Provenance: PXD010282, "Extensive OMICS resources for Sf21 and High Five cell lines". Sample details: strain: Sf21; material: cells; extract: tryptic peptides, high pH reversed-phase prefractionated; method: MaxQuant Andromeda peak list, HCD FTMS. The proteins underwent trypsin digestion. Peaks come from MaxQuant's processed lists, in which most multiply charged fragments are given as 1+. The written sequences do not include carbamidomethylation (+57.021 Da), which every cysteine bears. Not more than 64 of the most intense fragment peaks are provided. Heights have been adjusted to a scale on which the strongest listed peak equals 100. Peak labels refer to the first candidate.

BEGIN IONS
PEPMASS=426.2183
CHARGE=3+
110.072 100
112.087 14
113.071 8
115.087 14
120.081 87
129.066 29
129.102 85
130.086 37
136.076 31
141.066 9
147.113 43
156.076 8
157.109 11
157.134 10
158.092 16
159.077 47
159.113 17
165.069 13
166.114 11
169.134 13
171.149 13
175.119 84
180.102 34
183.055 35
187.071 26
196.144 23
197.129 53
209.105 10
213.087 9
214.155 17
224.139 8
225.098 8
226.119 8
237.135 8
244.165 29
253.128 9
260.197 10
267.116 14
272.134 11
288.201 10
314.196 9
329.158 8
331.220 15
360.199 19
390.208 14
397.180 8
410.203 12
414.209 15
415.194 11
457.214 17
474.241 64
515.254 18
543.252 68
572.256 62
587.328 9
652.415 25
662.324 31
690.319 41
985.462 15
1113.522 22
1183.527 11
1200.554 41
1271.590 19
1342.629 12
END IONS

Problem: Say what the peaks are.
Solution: 175.119: y1 +R | 360.199: y3 +AN | 474.241: y4 +N | 587.328: y5 +I | 414.209: b3 +RQE | 543.252: b4 +E | 690.319: b5 +F | 157.109: y1-18 | 158.092: y1-17 | 457.214: y4-17 | 397.180: b3-17 | 515.254: a4 | 662.324: a5 | 112.087: imm R-17 | 120.081: imm F

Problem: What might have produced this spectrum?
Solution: RQEEFINANR, probability 99%